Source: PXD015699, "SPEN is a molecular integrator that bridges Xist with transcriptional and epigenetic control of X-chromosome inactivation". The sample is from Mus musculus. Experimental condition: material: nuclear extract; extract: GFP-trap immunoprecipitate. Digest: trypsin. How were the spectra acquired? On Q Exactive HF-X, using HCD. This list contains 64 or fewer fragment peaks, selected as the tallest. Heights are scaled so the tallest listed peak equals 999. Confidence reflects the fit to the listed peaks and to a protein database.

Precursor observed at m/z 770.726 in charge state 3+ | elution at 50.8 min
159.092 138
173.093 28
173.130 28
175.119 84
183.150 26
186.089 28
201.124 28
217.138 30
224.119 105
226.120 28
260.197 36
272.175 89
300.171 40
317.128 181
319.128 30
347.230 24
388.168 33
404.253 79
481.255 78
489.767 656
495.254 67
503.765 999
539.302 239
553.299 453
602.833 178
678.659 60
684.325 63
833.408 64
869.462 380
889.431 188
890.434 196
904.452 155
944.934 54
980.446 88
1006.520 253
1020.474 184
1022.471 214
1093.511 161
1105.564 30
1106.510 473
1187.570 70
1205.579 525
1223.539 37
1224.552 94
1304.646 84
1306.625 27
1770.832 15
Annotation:
260.20  y2 +LK
347.23  y3 +S
404.25  y4 +G
904.45  y8
1106.51  y10 +SD
1205.58  y11 +V
1304.65  y12 +V
300.17  b2 +WL
869.46  b7
1006.52  b8 +H
503.77  b8++
553.30  b9++ +V
602.83  b10++ +V
1187.57  y11-H2O
495.25  b8-NH3++
272.18  a2
173.13  internal SL-CO
186.09  internal GQ
201.12  internal SL
159.09  imm(W)
Suggested sequence: WLLRGQDHVVSDFSEHGSLK
ID confidence: 0.90
Modifications: none | Monoisotopic mass: 2309.1553 Da | Share of listed intensity explained: 58% | Backbone bonds with an ion: 9 of 19 | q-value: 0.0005 | Stretches of unproven order: W1-L2, L3-D7, S11-D12, F13-H16, L19-K20